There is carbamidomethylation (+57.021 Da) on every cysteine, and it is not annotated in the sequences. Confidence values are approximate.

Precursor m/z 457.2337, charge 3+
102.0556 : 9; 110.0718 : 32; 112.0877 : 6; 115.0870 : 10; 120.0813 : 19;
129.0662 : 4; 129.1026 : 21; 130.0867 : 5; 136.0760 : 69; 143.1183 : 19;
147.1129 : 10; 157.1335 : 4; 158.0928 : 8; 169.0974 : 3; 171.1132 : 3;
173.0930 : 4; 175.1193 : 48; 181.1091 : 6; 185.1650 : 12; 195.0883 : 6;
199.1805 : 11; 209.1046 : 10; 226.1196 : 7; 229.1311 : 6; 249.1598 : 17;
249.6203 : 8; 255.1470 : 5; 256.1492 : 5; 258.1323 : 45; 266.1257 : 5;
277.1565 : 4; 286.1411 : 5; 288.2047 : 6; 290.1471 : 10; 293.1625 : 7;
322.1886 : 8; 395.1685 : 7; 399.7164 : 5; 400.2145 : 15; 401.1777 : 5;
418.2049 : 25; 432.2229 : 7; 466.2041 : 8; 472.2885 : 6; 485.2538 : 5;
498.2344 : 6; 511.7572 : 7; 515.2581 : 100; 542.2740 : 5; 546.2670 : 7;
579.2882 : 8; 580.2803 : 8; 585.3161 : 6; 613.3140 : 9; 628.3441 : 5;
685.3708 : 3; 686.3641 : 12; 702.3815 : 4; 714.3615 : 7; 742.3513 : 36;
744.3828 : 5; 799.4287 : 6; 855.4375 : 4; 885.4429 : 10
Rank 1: YLAHGAELPQDR
Confidence: 0.99
PTMs: none
Precursor error: +0.5 ppm
Backbone bonds with an ion: 10 of 11
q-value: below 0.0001
Protein: Heme chaperone HemW (Pden_0013, A1AXY6)
Protein positions: 347-358
Taxon: Paracoccus denitrificans
Explained peaks: 102.06 (imm(E)) | 110.07 (imm(H)) | 112.09 (imm(R-NH3)) | 129.07 (int GA) | 136.08 (imm(Y)) | 158.09 (y1-NH3) | 175.12 (y1) | 181.11 (int AH-CO) | 195.09 (int HG) | 209.10 (int AH) | 226.12 (int PQ) | 249.16 (a2) | 249.62 (y4-NH3²⁺) | 258.13 (y4²⁺) | 266.13 (int AHG) | 277.16 (b2) | 290.15 (y2) | 322.19 (int LAH) | 395.17 (int HGAE) | 401.18 (y3-NH3) | 418.20 (y3) | 485.25 (b4) | 498.23 (y4-NH3) | 511.76 (y9²⁺) | 515.26 (y4) | 542.27 (b5) | 585.32 (a6) | 613.31 (b6) | 628.34 (y5) | 714.36 (a7) | 742.35 (b7) | 855.44 (b8) | 885.44 (y8)

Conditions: This one is from Paracoccus denitrificans PD1222. enzyme=trypsin. Measured on Q Exactive.